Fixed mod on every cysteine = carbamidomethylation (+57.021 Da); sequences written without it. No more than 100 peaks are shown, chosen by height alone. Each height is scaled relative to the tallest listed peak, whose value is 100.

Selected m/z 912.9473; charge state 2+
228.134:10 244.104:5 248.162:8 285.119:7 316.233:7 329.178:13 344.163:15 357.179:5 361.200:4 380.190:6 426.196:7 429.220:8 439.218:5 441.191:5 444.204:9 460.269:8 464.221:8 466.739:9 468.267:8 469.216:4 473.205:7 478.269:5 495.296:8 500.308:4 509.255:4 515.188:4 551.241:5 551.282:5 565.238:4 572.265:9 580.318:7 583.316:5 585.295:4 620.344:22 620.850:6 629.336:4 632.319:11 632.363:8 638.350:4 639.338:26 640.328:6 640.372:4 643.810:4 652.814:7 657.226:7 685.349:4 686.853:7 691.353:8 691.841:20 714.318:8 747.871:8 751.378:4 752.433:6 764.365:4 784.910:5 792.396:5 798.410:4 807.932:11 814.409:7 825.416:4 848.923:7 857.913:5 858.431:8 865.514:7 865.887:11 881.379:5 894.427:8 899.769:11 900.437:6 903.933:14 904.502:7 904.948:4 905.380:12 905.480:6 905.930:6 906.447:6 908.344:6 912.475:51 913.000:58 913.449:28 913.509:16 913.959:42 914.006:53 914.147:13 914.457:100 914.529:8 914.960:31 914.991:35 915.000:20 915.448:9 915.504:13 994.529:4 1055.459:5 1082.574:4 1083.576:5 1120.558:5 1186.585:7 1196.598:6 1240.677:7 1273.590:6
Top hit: ENSLQGDSELISLYEK
Est. probability: 99%
Mods: none
Formula: C78H125N19O31
Calculated monoisotopic mass: 1823.8789 Da
Precursor error: +0.6 ppm
Matched intensity: 10%
Bonds covered: 9 of 15
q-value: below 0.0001
Order taken from the database: E1-L4, D7-S8, Y14-K16
Fragment ions: 639.338 -> y(5), 903.933 -> precursor-H2O++, 444.204 -> b(4), 572.265 -> b(5), 691.353 -> y(12)++, 865.514 -> y(7), 426.196 -> b(4)-H2O, 752.433 -> y(6), 1273.590 -> b(12), 1196.598 -> y(10), 1055.459 -> b(10)-H2O, 439.218 -> y(3), 994.529 -> y(8)

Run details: The sample material stems from Flavobacterium sp. F52. Whole-cell proteomics of Flavobacterium strains grown on xyloglucan versus glucose as sole carbon source to identify the machinery for xyloglucan utilisation. Triplicate cultures were compared by label-free quantification, revealing an induced polysaccharide utilisation locus (XyGUL). Sample conditions: strain: DSM2064 (UW101); material: whole cells; medium: minimal A medium with xyloglucan. Digestion protease: trypsin. Source instrument: Orbitrap Fusion.